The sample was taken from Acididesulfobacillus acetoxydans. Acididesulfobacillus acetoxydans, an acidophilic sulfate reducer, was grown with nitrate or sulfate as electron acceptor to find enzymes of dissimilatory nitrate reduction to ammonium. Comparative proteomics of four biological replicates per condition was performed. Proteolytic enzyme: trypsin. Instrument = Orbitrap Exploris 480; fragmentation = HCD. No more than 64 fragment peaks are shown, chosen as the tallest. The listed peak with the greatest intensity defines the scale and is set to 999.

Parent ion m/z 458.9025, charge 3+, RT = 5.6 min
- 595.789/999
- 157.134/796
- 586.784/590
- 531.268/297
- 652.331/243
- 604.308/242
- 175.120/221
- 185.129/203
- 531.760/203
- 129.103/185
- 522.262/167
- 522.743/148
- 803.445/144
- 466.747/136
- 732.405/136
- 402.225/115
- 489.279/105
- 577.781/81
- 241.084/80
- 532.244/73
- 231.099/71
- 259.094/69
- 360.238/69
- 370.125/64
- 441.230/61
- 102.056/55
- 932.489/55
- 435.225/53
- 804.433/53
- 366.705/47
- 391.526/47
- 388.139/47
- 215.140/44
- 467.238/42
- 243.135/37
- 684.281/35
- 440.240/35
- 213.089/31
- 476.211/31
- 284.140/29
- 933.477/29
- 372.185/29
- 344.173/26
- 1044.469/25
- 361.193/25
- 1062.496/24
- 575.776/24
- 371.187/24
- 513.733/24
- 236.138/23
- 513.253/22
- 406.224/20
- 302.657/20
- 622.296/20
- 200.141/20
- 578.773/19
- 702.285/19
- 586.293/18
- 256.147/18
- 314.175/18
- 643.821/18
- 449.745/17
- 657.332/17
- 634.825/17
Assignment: ALEEEAKDEGRK
Reliability: 99%
Chemical formula: C56H95N17O23 | Calculated mass: 1373.6787 Da | Backbone bonds with an ion: 9 of 11 | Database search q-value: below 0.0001 | Source protein: Rpn family recombination-promoting nuclease/putative transposase (DEACI_0246, A0A8S0X2Z1) | Location: 226-237 | Taxon: Acididesulfobacillus acetoxydans
Fragment annotation:
immonium E	102.056
y1-H2O	129.103
a2	157.134
b2	185.129
int(AK)	200.141
int(LE-CO)	215.140
int(EE-CO)	231.099
y4-H2O 2+	236.138
int(EE-H2O)	241.084
int(LE)	243.135
int(EE)	259.094
y5 2+	302.657
b3	314.175
y3	360.238
y6 2+	366.705
int(EEE-H2O)	370.125
int(EEE)	388.139
y7 2+	402.225
y11 3+	435.225
y8 2+	466.747
y4	489.279
y9-H2O 2+	522.262
y9 2+	531.268
y5-H2O	586.293
y10-H2O 2+	586.784
y10 2+	595.789
y5	604.308
y11-NH3 2+	643.821
y11 2+	652.331
y6	732.405
y7	803.445
y8	932.489